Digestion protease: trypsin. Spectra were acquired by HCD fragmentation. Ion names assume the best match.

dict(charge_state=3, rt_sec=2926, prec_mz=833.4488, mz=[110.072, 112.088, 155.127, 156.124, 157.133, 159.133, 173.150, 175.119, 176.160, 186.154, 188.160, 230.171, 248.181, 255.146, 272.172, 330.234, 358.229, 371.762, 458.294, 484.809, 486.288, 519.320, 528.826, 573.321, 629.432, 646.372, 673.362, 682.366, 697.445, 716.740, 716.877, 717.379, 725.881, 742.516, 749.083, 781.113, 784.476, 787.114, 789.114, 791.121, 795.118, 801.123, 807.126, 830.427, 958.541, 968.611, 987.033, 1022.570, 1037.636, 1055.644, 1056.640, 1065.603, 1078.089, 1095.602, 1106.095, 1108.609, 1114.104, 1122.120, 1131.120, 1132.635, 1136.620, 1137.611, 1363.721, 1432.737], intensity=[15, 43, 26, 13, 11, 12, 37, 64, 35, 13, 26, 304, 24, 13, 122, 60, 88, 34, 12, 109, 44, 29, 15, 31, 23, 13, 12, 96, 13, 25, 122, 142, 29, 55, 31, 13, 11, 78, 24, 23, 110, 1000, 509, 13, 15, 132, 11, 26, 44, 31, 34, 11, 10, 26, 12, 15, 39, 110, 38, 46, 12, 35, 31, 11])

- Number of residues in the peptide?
  Residue count: 16.

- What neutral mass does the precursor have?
  Result 2497.325 Da; calc: (m/z − 1.00728) × 3.

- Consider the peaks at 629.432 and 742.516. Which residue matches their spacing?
  The peaks are 113.084 apart, matching leucine or isoleucine (L/I) with residue mass 113.084.

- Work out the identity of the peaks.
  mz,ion
112.09,imm R-NH3
175.12,y1
230.17,cleaved tag
255.15,y2-NH3
272.17,y2
330.23,a1
358.23,b1
371.76,y4^2
458.29,a2
484.81,y6^2
486.29,b2
519.32,y7-H3PO4^2
573.32,b3
629.43,y3
673.36,b9-H2O^2
682.37,b9^2
697.45,int. PELK[TMT6plex]
716.88,b10-H3PO4^2
717.38,b10-H3PO4^2 M+1
742.52,y4
968.61,y6
1037.64,y7-H3PO4
1363.72,b9
1432.74,b10-H3PO4

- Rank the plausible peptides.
  [TMT6plex]-QQSSSSK[TMT6plex]GDS[Phospho]PELK[TMT6plex]PR [99%]

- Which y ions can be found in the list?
  y1, y2, y3, y4 and y6.

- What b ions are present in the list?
  b1, b2, b3 and b9.

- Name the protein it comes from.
  Disabled homolog 2-interacting protein (Dab2ip, Q3UHC7), residues 969 to 984.

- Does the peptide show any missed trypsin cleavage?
  The chain stayed uncut after K7, which makes 1.